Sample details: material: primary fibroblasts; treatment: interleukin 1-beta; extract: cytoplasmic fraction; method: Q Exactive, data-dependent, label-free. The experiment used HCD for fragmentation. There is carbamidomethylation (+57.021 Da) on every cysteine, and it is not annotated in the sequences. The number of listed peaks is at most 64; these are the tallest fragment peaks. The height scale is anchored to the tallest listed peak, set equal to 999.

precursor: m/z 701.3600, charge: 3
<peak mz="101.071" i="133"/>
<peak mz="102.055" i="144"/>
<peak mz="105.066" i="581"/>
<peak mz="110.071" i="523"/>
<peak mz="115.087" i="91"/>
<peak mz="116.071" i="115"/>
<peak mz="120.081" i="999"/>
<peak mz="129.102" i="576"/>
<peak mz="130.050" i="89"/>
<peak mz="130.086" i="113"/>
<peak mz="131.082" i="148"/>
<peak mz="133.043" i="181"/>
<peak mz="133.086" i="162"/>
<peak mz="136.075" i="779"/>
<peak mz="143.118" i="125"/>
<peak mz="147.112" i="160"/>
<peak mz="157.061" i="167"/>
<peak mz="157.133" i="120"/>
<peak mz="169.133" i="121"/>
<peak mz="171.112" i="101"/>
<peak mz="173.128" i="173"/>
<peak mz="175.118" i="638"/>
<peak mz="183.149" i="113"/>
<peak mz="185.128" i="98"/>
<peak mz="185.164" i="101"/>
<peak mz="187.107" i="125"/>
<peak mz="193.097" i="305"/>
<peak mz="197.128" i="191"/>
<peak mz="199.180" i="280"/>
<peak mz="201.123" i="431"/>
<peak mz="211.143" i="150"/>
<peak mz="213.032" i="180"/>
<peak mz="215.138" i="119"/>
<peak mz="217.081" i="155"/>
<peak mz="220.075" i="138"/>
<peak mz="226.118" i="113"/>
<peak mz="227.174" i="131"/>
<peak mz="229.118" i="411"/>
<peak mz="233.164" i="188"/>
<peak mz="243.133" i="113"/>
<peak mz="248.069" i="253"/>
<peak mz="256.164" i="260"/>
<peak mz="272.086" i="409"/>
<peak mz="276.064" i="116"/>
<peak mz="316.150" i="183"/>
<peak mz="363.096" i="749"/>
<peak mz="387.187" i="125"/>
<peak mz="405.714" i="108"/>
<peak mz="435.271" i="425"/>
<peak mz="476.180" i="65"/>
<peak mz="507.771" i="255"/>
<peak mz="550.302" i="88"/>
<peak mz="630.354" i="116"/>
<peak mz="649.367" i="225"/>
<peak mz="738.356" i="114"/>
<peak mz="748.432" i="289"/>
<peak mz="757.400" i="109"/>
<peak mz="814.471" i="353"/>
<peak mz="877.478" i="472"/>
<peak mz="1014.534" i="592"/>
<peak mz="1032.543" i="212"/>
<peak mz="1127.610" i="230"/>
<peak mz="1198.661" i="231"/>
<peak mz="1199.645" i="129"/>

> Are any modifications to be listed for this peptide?
No, none.

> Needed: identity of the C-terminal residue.
R = arginine.

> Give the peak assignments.
E immonium 102.055
H immonium 110.071
F immonium 120.081
C(cam) immonium 133.043
int. VA-CO 143.118
int. AL-CO 157.133
int. VA 171.112
y1 175.118
int. AL 185.128
int. IT-H2O 197.128
int. LI-CO 199.180
int. DL-CO 201.123
int. IT 215.138
int. TD 217.081
a2 220.075
int. LI 227.174
int. DL 229.118
b2 248.069
int. CD 276.064
int. TDV 316.150
b3 363.096
int. TDVA 387.187
y3 435.271
b4 476.180
y8++ 507.771
y4 550.302
y5 649.367
y6 748.432
y13++ 757.400
y7 877.478
y8 1014.534
y9 1127.610
y10 1198.661

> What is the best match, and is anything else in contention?
SCDLITDVALHEVVDLFR
Assignment confidence: 99%

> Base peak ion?
The ion F immonium accounts for m/z 120.081: the immonium ion of phenylalanine.

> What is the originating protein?
Translation initiation factor eIF2B subunit gamma (EIF2B3, Q9NR50), residues 105 to 122.

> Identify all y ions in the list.
y1, y3, y4, y5, y6, y7, y8, y9, y10 and y13.